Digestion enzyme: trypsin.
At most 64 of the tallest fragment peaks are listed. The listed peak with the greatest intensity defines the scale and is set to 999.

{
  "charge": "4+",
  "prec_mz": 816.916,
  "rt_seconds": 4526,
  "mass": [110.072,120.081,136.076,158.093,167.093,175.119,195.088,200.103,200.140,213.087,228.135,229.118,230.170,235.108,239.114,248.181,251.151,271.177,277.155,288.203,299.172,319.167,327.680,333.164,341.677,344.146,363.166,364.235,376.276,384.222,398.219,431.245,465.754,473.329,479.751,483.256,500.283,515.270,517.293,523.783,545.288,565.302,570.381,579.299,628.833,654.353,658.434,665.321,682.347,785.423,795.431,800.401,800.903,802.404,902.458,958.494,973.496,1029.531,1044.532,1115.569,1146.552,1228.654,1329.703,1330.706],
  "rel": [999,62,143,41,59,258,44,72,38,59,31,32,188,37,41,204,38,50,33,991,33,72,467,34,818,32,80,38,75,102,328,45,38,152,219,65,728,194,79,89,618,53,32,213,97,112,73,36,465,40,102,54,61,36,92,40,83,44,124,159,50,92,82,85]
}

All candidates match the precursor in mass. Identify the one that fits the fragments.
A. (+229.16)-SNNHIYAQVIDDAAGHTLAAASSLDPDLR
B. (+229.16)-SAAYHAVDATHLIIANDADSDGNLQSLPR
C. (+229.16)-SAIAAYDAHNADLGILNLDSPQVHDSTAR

A, sequence (+229.16)-SNNHIYAQVIDDAAGHTLAAASSLDPDLR.

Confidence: 99%
What each peak is: 110.072 (Imm-H), 136.076 (Imm-Y), 158.093 (y1-NH3), 167.093 (internal-GH-CO), 175.119 (y1), 195.088 (internal-GH), 200.103 (internal-AQ), 200.140 (internal-QV-CO), 213.087 (internal-DP), 228.135 (internal-QV), 229.118 (internal-ID), 230.170 (tag ion), 235.108 (internal-YA), 239.114 (internal-HT), 251.151 (internal-HI), 271.177 (y2-NH3), 277.155 (internal-IY), 288.203 (y2), 299.172 (internal-AQV), 333.164 (b4-NH3 2+), 341.677 (b4 2+), 344.146 (internal-IDD), 363.166 (internal-YAQ), 398.219 (b5 2+), 431.245 (b2), 479.751 (b6 2+), 483.256 (y4-NH3), 500.283 (y4), 515.270 (b7 2+), 517.293 (a3), 545.288 (b3), 579.299 (b8 2+), 628.833 (b9 2+), 654.353 (a4), 665.321 (b4-NH3), 682.347 (b4), 795.431 (b5), 800.401 (b12 2+), 800.903 (b12 2+ iso1), 902.458 (y8), 958.494 (b6), 973.496 (y9), 1029.531 (b7), 1044.532 (y10), 1115.569 (y11), 1228.654 (y12), 1329.703 (y13), 1330.706 (y13 iso1)